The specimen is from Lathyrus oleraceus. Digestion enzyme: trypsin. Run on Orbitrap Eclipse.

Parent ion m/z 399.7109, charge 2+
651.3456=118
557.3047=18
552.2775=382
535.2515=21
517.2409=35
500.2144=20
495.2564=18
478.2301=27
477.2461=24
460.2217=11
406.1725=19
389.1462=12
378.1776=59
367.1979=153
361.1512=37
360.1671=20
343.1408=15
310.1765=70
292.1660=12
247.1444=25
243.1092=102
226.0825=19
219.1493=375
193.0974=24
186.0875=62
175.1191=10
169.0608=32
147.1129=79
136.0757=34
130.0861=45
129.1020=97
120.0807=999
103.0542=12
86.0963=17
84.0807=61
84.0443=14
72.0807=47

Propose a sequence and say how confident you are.
FVGQGYK
Confidence in the match: very strong, 99%

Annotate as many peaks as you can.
[(147.1129, "y(1)"), (310.1765, "y(2)"), (367.1979, "y(3)"), (495.2564, "y(4)"), (552.2775, "y(5)"), (651.3456, "y(6)"), (247.1444, "b(2)"), (129.1020, "y(1)-H2O"), (130.0861, "y(1)-NH3"), (292.1660, "y(2)-H2O"), (477.2461, "y(4)-H2O"), (478.2301, "y(4)-NH3"), (535.2515, "y(5)-NH3"), (219.1493, "a(2)"), (186.0875, "GQ internal"), (243.1092, "GQG internal"), (406.1725, "GQGY internal"), (72.0807, "imm(V)"), (84.0443, "imm(Q-NH3)"), (84.0807, "imm(K-NH3)"), (120.0807, "imm(F)"), (136.0757, "imm(Y)")]

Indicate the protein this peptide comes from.
GPI inositol-deacylase (KIW84_050019, A0A9D4WHG6, Pisum sativum), residues 247 to 253.

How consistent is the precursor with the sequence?
The theoretical value, m/z 399.7109, yields a relative error of +0.1 ppm.

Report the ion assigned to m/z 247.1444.
Ion: b(2). m/z: 247.1444. Corresponds to the first 2 residues (FV), charge 1+.